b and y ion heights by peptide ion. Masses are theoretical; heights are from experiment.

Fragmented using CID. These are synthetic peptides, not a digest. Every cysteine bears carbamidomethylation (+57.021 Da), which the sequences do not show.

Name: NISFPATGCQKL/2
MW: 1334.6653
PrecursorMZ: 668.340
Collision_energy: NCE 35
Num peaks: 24
228.134 13 b(2)
260.197 2 y(2)
315.166 5 b(3)
388.255 1 y(3)
437.726 9 y(8) 2+
462.235 3 b(4)
511.260 5 y(9) 2+
548.286 3 y(4)
554.776 10 y(10) 2+
559.287 2 b(5)
602.793 12 b(11) 2+
605.308 9 y(5)
611.318 16 y(11) 2+
630.325 4 b(6)
706.355 9 y(6)
731.372 4 b(7)
777.392 3 y(7)
788.394 5 b(8)
874.445 100 y(8)
948.424 2 b(9)
1021.514 20 y(9)
1076.483 7 b(10)
1108.546 51 y(10)
1204.578 2 b(11)

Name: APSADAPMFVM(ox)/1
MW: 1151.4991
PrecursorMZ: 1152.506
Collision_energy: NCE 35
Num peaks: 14
412.190 4 y(3)
442.193 5 b(5)
513.230 4 b(6)
543.231 1 y(4)
610.283 2 b(7)
640.283 100 y(5)
711.320 27 y(6)
741.324 12 b(8)
826.347 3 y(7)
888.392 29 b(9)
897.384 4 y(8)
984.417 6 y(9)
987.460 91 b(10)
1081.469 4 y(10)

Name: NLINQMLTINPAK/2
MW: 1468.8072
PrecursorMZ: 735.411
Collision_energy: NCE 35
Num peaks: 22
228.134 6 b(2)
315.203 27 y(3)
341.218 30 b(3)
429.246 74 y(4)
455.261 4 b(4)
542.330 20 y(5)
565.305 3 y(10) 2+
583.320 11 b(5)
621.847 15 y(11) 2+
643.377 57 y(6)
678.389 5 y(12) 2+
714.360 15 b(6)
756.461 39 y(7)
827.444 18 b(7)
887.502 34 y(8)
928.492 10 b(8)
1015.560 21 y(9)
1041.576 29 b(9)
1129.603 100 y(10)
1155.619 24 b(10)
1242.688 37 y(11)
1323.709 5 b(12)

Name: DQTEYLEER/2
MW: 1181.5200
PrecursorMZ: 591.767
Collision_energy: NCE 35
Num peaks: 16
175.119 3 y(1)
244.093 2 b(2)
304.162 23 y(2)
355.179 14 y(5) 2+
419.701 3 y(6) 2+
433.204 55 y(3)
470.225 9 y(7) 2+
474.183 5 b(4)
534.254 6 y(8) 2+
546.288 100 y(4)
637.246 6 b(5)
709.352 46 y(5)
750.330 6 b(6)
879.373 3 b(7)
939.442 2 y(7)
1008.416 3 b(8)

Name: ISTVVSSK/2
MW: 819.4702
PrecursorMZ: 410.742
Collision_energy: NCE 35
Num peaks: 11
201.123 27 b(2)
234.145 2 y(2)
302.171 100 b(3)
310.684 3 y(6) 2+
321.177 7 y(3)
401.239 61 b(4)
420.245 16 y(4)
500.308 3 b(5)
519.314 10 y(5)
620.361 77 y(6)
707.393 25 y(7)

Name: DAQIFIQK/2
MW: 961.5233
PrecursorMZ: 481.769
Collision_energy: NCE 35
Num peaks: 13
147.113 6 y(1)
187.071 14 b(2)
275.171 11 y(2)
315.130 41 b(3)
388.255 89 y(3)
424.255 4 y(7) 2+
428.214 40 b(4)
535.324 86 y(4)
575.282 19 b(5)
648.408 100 y(5)
688.366 24 b(6)
776.466 33 y(6)
816.425 21 b(7)

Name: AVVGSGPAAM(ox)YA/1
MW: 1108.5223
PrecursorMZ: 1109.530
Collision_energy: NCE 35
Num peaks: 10
400.154 2 y(3)
471.191 2 y(4)
639.281 46 y(6)
696.302 46 y(7)
710.383 28 b(9)
783.334 17 y(8)
840.356 100 y(9)
857.419 44 b(10)
939.424 73 y(10)
1020.482 58 b(11)

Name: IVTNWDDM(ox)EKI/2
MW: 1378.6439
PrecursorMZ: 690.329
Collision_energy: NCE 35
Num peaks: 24
213.160 11 b(2)
260.197 13 y(2)
314.207 11 b(3)
326.155 3 y(5) 2+
383.668 7 y(6) 2+
389.239 7 y(3)
428.250 10 b(4)
476.708 3 y(7) 2+
536.275 20 y(4)
584.253 95 y(9) 2+
614.330 25 b(5)
624.782 77 b(10) 2+
633.787 31 y(10) 2+
651.302 20 y(5)
729.357 11 b(6)
766.329 51 y(6)
844.384 10 b(7)
952.408 34 y(7)
991.419 3 b(8)
1066.451 34 y(8)
1120.462 26 b(9)
1167.499 100 y(9)
1248.557 3 b(10)
1266.567 5 y(10)

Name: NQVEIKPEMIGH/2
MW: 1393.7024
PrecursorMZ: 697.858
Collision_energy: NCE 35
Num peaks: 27
213.098 13 y(2)
243.109 35 b(2)
326.182 11 y(3)
342.177 42 b(3)
356.703 2 b(6) 2+
406.210 2 y(7) 2+
457.223 11 y(4)
462.752 4 y(8) 2+
469.751 2 b(8) 2+
471.220 45 b(4)
527.273 4 y(9) 2+
576.808 58 y(10) 2+
584.304 32 b(5)
586.265 3 y(5)
591.813 2 b(10) 2+
620.324 2 b(11) 2+
640.837 30 y(11) 2+
683.318 89 y(6)
712.399 6 b(6)
811.413 93 y(7)
924.497 72 y(8)
938.494 9 b(8)
1053.540 100 y(9)
1069.535 12 b(9)
1152.608 72 y(10)
1182.619 42 b(10)
1239.640 48 b(11)